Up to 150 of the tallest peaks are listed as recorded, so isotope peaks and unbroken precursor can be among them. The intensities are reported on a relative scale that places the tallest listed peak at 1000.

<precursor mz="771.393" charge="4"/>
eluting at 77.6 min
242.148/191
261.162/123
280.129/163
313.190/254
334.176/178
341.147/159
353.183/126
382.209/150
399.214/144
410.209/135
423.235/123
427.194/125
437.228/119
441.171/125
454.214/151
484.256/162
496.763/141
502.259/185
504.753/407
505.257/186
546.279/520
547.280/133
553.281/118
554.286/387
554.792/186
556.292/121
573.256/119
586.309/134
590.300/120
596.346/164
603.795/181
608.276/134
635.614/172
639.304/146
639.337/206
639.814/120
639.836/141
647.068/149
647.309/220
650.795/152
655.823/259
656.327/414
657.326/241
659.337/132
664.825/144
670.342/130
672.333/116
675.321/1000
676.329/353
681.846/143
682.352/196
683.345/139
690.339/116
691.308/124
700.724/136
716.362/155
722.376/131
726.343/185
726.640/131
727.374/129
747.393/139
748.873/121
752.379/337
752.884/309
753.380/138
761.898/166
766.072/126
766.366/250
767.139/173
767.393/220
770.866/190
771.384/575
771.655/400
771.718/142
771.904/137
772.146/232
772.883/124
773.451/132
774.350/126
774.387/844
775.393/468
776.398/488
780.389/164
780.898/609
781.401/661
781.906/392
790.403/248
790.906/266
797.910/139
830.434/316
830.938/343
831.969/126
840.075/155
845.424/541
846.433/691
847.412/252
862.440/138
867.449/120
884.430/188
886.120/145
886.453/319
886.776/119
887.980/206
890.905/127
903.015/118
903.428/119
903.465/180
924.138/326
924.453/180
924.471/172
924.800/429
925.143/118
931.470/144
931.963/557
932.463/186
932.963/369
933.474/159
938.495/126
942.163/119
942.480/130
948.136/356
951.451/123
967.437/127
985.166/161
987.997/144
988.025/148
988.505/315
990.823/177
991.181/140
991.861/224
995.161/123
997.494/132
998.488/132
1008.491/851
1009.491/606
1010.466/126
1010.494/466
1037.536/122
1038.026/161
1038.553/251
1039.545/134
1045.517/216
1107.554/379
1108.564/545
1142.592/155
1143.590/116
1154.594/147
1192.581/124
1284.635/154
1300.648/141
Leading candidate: LGAANGTTVSHVSDIVGPEGLVYAVEFSHR
Probability: 99%
Molecular formula: C136H212N38O44 | Calculated mass: 3081.5520 Da | Backbone bonds with an ion: 19 of 29 | Specificity: one end was not made by the enzyme
Identified fragments: 242.15 = b3, 313.19 = b4, 334.18 = internal VYA, 341.15 = internal GPEG, 399.21 = y3, 410.21 = b5-NH3, 423.24 = internal VSHV, 484.26 = b6, 504.75 = y8(2+), 505.26 = y8(2+) 13C, 546.28 = y4, 547.28 = y4 13C, 554.29 = y9(2+), 554.79 = y9(2+) 13C, 639.34 = y11(2+), 639.84 = y11(2+) 13C, 647.31 = b14-NH3(2+), 655.82 = b14(2+), 656.33 = b14(2+) 13C, 659.34 = internal PEGLVY, 675.32 = y5, 676.33 = y5 13C, 752.38 = y13(2+), 752.88 = y13(2+) 13C, 753.38 = y13(2+) 13C2, 761.90 = b16(2+), 767.14 = prec-NH3(4+), 767.39 = b9-H2O, 774.39 = y6, 775.39 = y6 13C, 780.90 = y14(2+), 781.40 = b17-H2O(2+), 781.91 = b17-H2O(2+) 13C, 790.40 = b17(2+), 790.91 = b17(2+) 13C, 830.43 = y15(2+), 830.94 = y15(2+) 13C, 845.42 = y7, 886.12 = y25(3+), 886.45 = y25(3+) 13C, 903.47 = b19(2+), 924.14 = y26(3+), 924.47 = y26(3+) 13C, 924.80 = y26(3+) 13C2, 931.96 = b20(2+), 932.46 = b20(2+) 13C, 932.96 = b20(2+) 13C2, 988.00 = y18(2+), 988.51 = b21(2+), 1008.49 = y8, 1009.49 = y8 13C, 1010.49 = y8 13C2, 1037.54 = y19(2+), 1107.55 = y9, 1108.56 = b12

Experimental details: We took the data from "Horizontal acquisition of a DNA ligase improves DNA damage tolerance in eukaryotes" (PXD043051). The origin of the sample is Adineta vaga. Experimental condition: material: whole animal soluble protein extract. Protease for the digest: trypsin. The mass spectrometer used for acquisition was timsTOF Pro.